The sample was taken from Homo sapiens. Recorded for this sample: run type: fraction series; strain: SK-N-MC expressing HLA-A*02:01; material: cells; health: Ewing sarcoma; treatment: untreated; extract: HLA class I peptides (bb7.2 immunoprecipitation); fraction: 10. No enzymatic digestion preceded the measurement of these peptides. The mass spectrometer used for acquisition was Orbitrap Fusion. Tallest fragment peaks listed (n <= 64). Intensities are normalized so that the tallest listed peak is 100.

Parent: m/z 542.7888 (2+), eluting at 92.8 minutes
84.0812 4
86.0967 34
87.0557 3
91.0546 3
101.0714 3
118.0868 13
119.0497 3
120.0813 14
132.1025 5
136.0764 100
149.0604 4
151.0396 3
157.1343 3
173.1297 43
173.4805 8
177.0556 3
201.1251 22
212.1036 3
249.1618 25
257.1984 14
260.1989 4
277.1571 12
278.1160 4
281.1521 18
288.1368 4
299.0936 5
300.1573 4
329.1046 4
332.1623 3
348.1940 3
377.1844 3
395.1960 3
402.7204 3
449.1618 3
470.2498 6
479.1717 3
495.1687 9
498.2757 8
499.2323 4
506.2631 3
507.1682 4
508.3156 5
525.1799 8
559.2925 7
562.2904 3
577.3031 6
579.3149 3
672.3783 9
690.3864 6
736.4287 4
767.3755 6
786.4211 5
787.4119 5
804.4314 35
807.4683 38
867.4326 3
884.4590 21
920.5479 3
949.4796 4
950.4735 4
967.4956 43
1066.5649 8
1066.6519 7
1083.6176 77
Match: TVFGTALNYV - very high
Mods: none | Formula: C51H77N11O15 | Monoisotopic mass: 1083.5601 Da | Bond coverage: 7 of 9 | Protein match: Lanosterol synthase (LSS, P48449) | Residues: 150-159 | Species: Homo sapiens | Precursor neutral mass: 1083.563 Da
Labelled peaks: y1 +V at 118.0868 | y2 +Y at 281.1521 | y3 +N at 395.1960 | y5 +AL at 579.3149 | y8 +FGT at 884.4590 | b2 +TV at 201.1251 | b3 +F at 348.1940 | b5 +GT at 506.2631 | b6 +A at 577.3031 | b7 +L at 690.3864 | b8 +N at 804.4314 | b9 +Y at 967.4956 | y3-H2O at 377.1844 | y5-NH3 at 562.2904 | y8-NH3 at 867.4326 | b6-H2O at 559.2925 | b7-H2O at 672.3783 | b8-H2O at 786.4211 | b8-NH3 at 787.4119 | b9-H2O at 949.4796 | b9-NH3 at 950.4735 | a2 at 173.1297 | int NY at 278.1160 | imm L/I at 86.0967 | imm N at 87.0557 | imm F at 120.0813 | imm Y at 136.0764
Likely also present: YLADIFTKL (2+, m/z 542.31): y1 at 132.1025 | y2 at 260.1989 | b2 at 277.1571 | y4 at 508.3156 | y6 at 736.4287 | y7 at 807.4683 | y8 at 920.5479